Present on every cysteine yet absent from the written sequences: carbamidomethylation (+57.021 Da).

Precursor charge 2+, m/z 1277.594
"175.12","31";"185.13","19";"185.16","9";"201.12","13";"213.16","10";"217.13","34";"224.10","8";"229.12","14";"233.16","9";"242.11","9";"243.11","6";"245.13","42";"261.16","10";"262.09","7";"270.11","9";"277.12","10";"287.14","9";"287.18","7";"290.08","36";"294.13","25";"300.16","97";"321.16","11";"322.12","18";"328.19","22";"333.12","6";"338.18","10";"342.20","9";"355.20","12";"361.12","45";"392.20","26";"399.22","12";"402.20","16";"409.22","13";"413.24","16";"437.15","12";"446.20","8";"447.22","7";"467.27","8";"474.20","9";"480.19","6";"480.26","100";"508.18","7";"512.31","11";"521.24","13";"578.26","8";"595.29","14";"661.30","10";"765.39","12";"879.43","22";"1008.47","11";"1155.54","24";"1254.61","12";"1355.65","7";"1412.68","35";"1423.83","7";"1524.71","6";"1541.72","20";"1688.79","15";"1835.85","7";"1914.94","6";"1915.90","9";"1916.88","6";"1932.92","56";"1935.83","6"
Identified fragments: none
Possible peptides: no confident match
Observed mass: 2553.173 Da

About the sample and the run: Peptides were generated by digestion with trypsin. Ion dissociation was performed by HCD.